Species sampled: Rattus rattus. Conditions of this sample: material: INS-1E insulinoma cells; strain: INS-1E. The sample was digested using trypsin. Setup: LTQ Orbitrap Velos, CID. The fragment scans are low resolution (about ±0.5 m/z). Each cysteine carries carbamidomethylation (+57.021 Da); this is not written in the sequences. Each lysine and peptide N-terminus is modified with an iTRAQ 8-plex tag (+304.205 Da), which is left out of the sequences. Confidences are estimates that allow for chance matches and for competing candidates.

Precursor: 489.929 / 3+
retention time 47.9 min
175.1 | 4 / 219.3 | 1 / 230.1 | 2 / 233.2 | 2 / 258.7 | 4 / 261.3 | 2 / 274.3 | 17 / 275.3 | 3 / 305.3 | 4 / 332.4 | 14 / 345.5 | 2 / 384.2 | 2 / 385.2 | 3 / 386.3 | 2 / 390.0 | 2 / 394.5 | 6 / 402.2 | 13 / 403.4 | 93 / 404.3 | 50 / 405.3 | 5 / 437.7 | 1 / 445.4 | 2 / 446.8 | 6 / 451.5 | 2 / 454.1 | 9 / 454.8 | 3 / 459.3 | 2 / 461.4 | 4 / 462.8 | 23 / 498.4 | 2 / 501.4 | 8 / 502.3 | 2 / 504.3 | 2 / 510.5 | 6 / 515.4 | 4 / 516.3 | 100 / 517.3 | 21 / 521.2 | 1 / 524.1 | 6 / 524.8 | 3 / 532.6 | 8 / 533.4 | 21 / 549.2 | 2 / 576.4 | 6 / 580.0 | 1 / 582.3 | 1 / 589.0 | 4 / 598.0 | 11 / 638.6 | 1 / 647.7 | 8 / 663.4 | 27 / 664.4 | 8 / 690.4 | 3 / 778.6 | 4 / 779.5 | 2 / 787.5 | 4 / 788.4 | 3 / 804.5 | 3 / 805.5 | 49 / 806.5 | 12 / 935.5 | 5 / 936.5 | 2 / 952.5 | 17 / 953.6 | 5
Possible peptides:
* VGDNDFLEVR (prob. 0.99)
Calculated monoisotopic mass: 1466.7672 Da | Precursor neutral mass: 1466.765 Da | Order not shown by the fragments: V1-G2, L7-E8
Explained peaks: y1 175.1, y4(2+) 258.7, y2 274.3, y5(2+) 332.4, y3-18 385.2, y3 or b5(2+) 403.4, y7(2+) 446.8, b2 461.4, y8(2+) 504.3, y4 516.3, y4 13C 517.3, b3 576.4, b8(2+) 598.0, y5 663.4, y5 13C 664.4, b4 690.4, y6 778.6, y6 13C 779.5, b5-18 787.5, b5 805.5, b5 13C 806.5, b6-17 935.5, b6-17 13C 936.5, b6 952.5, b6 13C 953.6